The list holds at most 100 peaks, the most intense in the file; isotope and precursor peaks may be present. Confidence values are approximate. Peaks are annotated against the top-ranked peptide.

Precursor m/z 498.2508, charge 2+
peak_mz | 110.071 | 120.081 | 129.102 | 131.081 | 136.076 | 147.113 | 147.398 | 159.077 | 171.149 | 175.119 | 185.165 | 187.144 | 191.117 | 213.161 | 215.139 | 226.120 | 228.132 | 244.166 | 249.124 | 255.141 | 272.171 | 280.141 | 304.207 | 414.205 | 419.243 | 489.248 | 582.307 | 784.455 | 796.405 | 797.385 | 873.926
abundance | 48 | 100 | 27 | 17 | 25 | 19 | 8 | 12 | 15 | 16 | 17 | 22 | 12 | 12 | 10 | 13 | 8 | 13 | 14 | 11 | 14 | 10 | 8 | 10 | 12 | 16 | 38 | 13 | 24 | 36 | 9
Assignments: 120.081 is immonium F; 136.076 is immonium Y; 175.119 is y1; 255.141 is y2-NH3; 272.171 is y2; 414.205 is b4; 419.243 is y3; 489.248 is precursor-H2O++; 582.307 is y4; 796.405 is y6
Match: QADVYFPR (firm)
Theoretical neutral mass: 994.4872 Da | Mass error: -0.2 ppm | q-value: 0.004 | Organism: Homo sapiens | Measured neutral mass: 994.487 Da | Residues the ladder does not order: Q1-A2, D3-V4

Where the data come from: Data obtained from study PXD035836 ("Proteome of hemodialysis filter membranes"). In terms of species, the sample is from Homo sapiens. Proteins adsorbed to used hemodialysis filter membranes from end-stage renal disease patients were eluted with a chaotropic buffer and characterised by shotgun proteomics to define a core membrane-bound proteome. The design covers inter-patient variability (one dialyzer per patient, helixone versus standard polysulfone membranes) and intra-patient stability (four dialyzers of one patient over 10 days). Recorded for this sample: material: hemodialysis membrane eluate; clinical group: end stage renal disease; treatment: hemodialysis; extract: chaotropic buffer elution; time: day 9; method: Orbitrap Exploris 480 with FAIMS. Proteolytic enzyme: trypsin. Precursors were fragmented using HCD.